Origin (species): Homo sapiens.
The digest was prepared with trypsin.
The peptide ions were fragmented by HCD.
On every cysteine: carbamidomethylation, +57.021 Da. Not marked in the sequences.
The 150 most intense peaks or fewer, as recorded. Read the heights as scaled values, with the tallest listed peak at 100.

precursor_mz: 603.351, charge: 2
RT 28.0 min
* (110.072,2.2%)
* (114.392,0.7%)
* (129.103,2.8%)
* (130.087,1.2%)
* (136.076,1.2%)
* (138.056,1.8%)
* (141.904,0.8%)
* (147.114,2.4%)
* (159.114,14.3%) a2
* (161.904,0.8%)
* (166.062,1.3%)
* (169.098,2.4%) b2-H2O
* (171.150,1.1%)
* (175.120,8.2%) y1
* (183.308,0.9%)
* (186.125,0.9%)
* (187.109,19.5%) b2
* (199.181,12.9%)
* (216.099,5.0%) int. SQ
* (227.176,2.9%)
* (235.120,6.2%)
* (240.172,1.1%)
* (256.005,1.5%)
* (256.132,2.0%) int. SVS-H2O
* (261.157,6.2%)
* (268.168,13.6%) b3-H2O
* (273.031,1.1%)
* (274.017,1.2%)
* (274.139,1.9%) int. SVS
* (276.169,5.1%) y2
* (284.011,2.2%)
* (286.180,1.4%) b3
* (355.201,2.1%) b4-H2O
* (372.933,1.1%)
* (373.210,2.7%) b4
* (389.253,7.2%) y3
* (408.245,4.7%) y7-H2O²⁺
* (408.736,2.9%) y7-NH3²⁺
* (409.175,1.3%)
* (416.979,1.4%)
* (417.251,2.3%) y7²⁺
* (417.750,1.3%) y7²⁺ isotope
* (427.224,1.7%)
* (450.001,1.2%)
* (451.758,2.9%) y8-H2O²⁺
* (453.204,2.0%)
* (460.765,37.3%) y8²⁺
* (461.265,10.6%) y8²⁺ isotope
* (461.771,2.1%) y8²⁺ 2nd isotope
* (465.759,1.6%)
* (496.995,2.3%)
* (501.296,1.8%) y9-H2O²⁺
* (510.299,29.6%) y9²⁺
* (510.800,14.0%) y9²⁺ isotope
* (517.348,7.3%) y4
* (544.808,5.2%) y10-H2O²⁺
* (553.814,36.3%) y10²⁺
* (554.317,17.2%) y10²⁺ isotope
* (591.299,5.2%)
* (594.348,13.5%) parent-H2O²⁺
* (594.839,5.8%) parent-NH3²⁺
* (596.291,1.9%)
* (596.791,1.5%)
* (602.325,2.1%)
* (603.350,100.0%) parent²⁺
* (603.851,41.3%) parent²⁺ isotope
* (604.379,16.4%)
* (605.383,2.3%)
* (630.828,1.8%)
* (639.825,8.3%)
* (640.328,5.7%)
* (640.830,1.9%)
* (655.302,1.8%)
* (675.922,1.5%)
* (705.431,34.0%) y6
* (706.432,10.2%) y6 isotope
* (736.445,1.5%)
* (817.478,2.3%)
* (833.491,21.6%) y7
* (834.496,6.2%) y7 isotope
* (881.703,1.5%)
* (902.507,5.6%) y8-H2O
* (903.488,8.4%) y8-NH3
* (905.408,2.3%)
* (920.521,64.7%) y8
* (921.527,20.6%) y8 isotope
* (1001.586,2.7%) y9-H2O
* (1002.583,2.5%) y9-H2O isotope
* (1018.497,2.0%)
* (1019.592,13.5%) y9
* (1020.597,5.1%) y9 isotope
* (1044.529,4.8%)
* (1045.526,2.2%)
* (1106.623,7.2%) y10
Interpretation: VSVSQTSKLTR
Match probability: 99%
Mods: none
Backbone bonds with an ion: 9 of 10
Organism: Homo sapiens
Precursor neutral mass: 1204.687 Da
Residues the ladder does not order: T6-S7